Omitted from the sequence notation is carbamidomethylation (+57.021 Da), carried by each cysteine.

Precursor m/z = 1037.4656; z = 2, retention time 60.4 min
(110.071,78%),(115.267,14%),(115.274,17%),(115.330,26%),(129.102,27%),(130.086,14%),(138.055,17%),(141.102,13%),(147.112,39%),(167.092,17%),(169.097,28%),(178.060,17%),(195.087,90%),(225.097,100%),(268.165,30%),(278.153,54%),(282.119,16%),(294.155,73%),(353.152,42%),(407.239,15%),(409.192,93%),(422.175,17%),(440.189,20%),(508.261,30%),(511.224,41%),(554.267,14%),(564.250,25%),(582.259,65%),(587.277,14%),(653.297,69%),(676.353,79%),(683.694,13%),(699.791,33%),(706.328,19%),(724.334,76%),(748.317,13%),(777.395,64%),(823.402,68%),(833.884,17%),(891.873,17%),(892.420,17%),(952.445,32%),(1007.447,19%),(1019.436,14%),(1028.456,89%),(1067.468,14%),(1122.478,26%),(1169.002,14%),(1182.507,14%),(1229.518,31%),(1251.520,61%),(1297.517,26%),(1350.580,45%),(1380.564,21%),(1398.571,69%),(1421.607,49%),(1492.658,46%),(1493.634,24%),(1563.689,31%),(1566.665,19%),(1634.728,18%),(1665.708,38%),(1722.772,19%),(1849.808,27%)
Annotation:
| m/z | ion |
|---|---|
| 147.11 | y1 |
| 278.15 | y2 |
| 409.19 | y3 |
| 508.26 | y4 |
| 676.35 | y6 |
| 777.40 | y7 |
| 892.42 | y8 |
| 1007.45 | y9 |
| 1122.48 | y10 |
| 1251.52 | y11 |
| 1350.58 | y12 |
| 1421.61 | y13 |
| 1492.66 | y14 |
| 1563.69 | y15 |
| 1634.73 | y16 |
| 1849.81 | y19 |
| 225.10 | b2 |
| 282.12 | b3 |
| 353.15 | b4 |
| 440.19 | b5 |
| 511.22 | b6 |
| 582.26 | b7 |
| 653.30 | b8 |
| 724.33 | b9 |
| 823.40 | b10 |
| 952.45 | b11 |
| 1067.47 | b12 |
| 1182.51 | b13 |
| 1297.52 | b14 |
| 1398.57 | b15 |
| 699.79 | b15++ |
| 748.32 | b16++ |
| 1566.67 | b17 |
| 1665.71 | b18 |
| 129.10 | y1-H2O |
| 130.09 | y1-NH3 |
| 422.18 | b5-H2O |
| 564.25 | b7-H2O |
| 706.33 | b9-H2O |
| 1380.56 | b15-H2O |
| 554.27 | a7 |
| 1028.46 | precursor-H2O++ |
| 141.10 | int. PA-CO |
| 169.10 | int. PA |
| 268.17 | int. PAV |
| 110.07 | imm. H |
Possible identities:
1) HSGASAAAAVEDDDTPAVMMK (near certain, 98%)
Modifications: none
Precursor mass error: +1.1 ppm
Share of listed intensity explained: 80%
Backbone bonds with an ion: 19 of 20
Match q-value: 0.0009
From protein: cysteine desulfurase (AXG93_107s1240, A0A176WJF5)
Species: Marchantia polymorpha
Precursor neutral mass: 2072.917 Da
Order not shown by the fragments: H1-S2

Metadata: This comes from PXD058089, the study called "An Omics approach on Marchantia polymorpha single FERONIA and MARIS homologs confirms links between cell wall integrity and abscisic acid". Material from Marchantia polymorpha was analysed. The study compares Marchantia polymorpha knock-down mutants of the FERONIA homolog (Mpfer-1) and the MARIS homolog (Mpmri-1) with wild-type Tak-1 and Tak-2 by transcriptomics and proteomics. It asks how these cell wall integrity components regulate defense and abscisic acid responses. The sample: run type: fraction series; material: thallus with rhizoids; pooled conditions: Tak-1, Tak-2, Mpfer-1, Mpmri-1; extract: strong cation exchange fractionation; fraction: SCX fraction 7. Protease: trypsin. Acquisition details: instrument Q Exactive Plus, fragmentation HCD.